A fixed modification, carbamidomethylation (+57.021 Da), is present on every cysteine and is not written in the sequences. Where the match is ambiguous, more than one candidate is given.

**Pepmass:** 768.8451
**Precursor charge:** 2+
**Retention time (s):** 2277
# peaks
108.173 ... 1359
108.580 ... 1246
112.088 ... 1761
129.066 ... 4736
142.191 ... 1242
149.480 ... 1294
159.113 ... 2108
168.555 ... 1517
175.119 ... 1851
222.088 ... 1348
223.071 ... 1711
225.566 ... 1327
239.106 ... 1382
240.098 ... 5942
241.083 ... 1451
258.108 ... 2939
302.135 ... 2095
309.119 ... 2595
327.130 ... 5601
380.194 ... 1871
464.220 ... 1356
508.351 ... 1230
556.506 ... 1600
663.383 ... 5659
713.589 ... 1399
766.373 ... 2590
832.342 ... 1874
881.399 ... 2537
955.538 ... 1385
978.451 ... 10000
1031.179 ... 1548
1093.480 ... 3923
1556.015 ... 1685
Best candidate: EQSVDPDYNLNDK [strong, 90%]
PTMs: none; Formula: C64H97N17O27; Precursor error: +1.1 ppm; Share of listed intensity explained: 45%; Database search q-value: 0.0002; Residues the ladder does not order: E1-Q2, S3-V4, Y8-K13
Peaks accounted for: 240.098 (b2-H2O+); 241.083 (b2-NH3+); 258.108 (b2+); 302.135 (internal SVD); 327.130 (b3-H2O+); 766.373 (y6+); 881.399 (y7+); 978.451 (y8+); 1093.480 (y9+)

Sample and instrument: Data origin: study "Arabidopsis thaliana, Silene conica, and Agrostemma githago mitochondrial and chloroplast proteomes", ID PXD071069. Sample details: organism: Arabidopsis thaliana; strain: Col-0; material: purified chloroplasts from rosette leaves; time: about 9 weeks after sowing; medium: potting mix, short day (10 h light); extract: PreOmics iST lysis, S-trap tryptic digest. The proteins had been digested by trypsin. Instrument and fragmentation method: Q Exactive HF, HCD.